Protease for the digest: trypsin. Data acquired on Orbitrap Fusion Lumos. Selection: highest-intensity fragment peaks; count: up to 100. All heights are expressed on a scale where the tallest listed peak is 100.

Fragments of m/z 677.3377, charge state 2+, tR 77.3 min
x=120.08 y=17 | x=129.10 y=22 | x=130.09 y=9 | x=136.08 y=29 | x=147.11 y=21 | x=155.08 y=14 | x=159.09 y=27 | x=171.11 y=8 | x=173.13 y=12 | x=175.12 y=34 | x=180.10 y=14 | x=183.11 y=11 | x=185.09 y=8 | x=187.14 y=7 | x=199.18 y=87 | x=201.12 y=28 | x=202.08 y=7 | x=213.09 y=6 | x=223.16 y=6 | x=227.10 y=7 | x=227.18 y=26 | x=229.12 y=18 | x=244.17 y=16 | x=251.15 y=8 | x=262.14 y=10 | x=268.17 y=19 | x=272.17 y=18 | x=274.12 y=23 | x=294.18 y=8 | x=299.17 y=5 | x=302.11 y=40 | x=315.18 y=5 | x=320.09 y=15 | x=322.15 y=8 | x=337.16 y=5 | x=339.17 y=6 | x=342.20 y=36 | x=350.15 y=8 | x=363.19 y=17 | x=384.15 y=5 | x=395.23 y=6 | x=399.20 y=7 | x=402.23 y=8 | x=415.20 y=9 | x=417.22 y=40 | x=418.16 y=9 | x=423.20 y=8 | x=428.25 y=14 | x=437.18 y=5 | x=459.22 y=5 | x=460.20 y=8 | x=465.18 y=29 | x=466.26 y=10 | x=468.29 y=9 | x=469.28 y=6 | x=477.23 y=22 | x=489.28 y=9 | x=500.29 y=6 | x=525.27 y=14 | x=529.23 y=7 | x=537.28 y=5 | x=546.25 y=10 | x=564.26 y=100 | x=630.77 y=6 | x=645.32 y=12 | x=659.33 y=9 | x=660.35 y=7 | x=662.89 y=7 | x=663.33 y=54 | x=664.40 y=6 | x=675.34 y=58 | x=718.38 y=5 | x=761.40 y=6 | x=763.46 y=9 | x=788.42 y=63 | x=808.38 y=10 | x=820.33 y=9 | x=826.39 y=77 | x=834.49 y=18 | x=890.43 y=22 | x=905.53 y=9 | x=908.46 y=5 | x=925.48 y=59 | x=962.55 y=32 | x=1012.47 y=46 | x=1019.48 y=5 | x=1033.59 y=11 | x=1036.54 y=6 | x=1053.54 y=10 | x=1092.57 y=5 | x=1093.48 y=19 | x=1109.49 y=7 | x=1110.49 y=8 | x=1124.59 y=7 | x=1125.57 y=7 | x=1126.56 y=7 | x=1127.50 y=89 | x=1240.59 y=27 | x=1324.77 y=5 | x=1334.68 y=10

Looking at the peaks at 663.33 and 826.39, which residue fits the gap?
The residue matching the gap of 163.06 is tyrosine (Y), residue mass 163.06.

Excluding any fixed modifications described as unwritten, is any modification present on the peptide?
The answer is no.

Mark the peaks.
- 147.11: y1 +K
- 262.14: y2 +D
- 363.19: y3 +T
- 477.23: y4 +N
- 564.26: y5 +S
- 663.33: y6 +V
- 826.39: y7 +Y
- 1012.47: y8 +W
- 1127.50: y9 +D
- 1240.59: y10 +L
- 227.18: b2 +IL
- 342.20: b3 +D
- 129.10: y1-H2O
- 130.09: y1-NH3
- 459.22: y4-H2O
- 460.20: y4-NH3
- 546.25: y5-H2O
- 274.12: y5-NH3²⁺
- 645.32: y6-H2O
- 808.38: y7-H2O
- 1109.49: y9-H2O
- 199.18: a2
- 201.12: LD-CO internal
- 202.08: SN internal
- 229.12: LD internal
- 302.11: DW internal
- 322.15: WY-CO internal
- 350.15: WY internal
- 415.20: LDW internal
- 418.16: SNTD internal
- 465.18: DWY internal
- 136.08: Y immonium
- 159.09: W immonium
- 1110.49: y9-H2O 13C

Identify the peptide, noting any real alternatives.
{"ILDWYVSNTDK": "very strong, 99%"}

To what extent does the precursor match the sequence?
Error in ppm: -0.3 (calculated m/z 677.3379).